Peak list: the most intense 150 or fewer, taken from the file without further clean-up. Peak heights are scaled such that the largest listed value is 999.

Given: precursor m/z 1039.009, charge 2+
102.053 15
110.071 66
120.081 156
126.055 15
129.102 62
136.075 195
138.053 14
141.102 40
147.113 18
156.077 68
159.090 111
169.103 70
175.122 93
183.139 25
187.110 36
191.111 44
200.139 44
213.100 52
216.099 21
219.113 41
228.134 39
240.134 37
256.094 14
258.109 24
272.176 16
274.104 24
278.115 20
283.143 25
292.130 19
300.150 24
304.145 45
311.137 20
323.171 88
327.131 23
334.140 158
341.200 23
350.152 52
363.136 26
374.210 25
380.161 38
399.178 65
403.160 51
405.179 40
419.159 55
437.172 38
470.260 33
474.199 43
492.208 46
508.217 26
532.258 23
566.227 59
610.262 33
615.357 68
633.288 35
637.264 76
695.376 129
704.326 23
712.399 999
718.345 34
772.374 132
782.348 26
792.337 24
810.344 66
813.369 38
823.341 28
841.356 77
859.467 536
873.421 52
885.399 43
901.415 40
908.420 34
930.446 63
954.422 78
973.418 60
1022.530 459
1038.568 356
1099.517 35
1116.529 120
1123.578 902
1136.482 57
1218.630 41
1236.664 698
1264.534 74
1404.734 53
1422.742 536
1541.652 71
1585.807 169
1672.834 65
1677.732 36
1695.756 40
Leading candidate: FADASYWLTYFPPLTER
Confidence: very strong
Lower-ranked matches: n/a
Mods: none; Neutral mass: 2076.003 Da; Residues the ladder does not order: F1-A2, P12-E16
Peak annotations:
175.122 → y1
712.399 → y6
859.467 → y7
1022.530 → y8
1123.578 → y9
1236.664 → y10
1422.742 → y11
1585.807 → y12
219.113 → b2
334.140 → b3
405.179 → b4
492.208 → b5
841.356 → b7
695.376 → y6-NH3
1404.734 → y11-H2O
474.199 → b5-H2O
637.264 → b6-H2O
823.341 → b7-H2O
256.094 → int DAS-H2O
258.109 → int ADA
274.104 → int DAS
283.143 → int YF-CO
311.137 → int YF
350.152 → int YW
508.217 → int ASYW
120.081 → imm F
136.075 → imm Y
159.090 → imm W

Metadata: Proteolysis was carried out with trypsin.